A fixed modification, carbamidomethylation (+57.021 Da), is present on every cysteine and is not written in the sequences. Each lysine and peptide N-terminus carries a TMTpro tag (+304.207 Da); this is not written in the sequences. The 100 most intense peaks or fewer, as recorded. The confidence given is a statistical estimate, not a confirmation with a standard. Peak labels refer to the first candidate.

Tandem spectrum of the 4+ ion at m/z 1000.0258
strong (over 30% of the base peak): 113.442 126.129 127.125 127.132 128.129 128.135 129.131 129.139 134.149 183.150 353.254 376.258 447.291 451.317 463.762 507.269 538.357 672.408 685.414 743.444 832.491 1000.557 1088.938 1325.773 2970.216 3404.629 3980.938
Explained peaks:
451.317,y1 +K
538.357,y2 +S
685.414,y3 +F
832.491,y4 +F
1325.773,y9
376.258,b1 +A
447.291,b2 +A
672.408,b4 +PQ
743.444,b5 +A
126.129,reporter
127.125,reporter
127.132,reporter
128.129,reporter
128.135,reporter
129.131,reporter
129.139,reporter
134.149,reporter
Ranking:
1. AAPQAGSGSVCGETASVPGLPTEGSVPLPADFFSK	60%

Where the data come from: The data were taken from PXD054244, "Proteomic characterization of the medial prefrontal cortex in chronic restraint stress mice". The specimen is from Mus musculus. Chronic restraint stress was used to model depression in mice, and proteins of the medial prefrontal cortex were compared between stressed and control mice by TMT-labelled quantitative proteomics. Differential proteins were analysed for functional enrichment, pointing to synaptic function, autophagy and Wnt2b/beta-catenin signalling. Conditions of this sample: material: medial prefrontal cortex. Enzymatic digestion was performed using trypsin. Instrument for these spectra: Orbitrap Fusion Lumos.